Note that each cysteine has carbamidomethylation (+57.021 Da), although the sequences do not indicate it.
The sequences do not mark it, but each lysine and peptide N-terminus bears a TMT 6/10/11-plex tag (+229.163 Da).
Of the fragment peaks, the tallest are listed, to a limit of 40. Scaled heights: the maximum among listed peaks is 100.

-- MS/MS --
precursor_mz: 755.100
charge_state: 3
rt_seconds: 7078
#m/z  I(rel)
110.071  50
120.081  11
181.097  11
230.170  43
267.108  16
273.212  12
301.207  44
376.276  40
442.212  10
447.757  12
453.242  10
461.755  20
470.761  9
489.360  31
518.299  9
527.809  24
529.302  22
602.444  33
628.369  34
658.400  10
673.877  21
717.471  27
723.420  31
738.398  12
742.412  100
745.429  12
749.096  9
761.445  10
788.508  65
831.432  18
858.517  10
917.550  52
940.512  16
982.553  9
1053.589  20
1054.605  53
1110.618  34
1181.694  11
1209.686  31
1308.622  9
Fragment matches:
376.28  y_1
489.36  y_2
602.44  y_3
717.47  y_4
788.51  y_5
917.55  y_6
1054.61  y_7
527.81  y_7^2
761.45  y_12^2
301.21  b_1
529.30  b_3
628.37  b_4
742.41  b_5
940.51  b_7
1053.59  b_8
1110.62  b_9
1209.69  b_10
673.88  b_11^2
738.40  b_12^2
831.43  b_14^2
273.21  a_1
1181.69  a_10
749.10  parent-H2O^3
267.11  int HE
442.21  int PMVN
110.07  Imm-H
230.17  cleaved tag
Sequences that fit:
- APMVNPTLGVHEADLLK 0.99
Monoisotopic mass: 2262.2812 Da
Bond coverage: 14 of 16
Source protein: proton-translocating NAD(P)(+) transhydrogenase (NNT, A0ABI7ZK95)
Location: 132-148
Species: Felis catus
Measured neutral mass: 2262.278 Da

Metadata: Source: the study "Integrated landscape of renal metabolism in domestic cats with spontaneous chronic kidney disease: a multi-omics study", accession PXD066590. The sample was sourced from Felis catus. The sample: material: kidney medulla. For digestion, trypsin was used. Measurements were performed with Orbitrap Fusion Lumos as the instrument.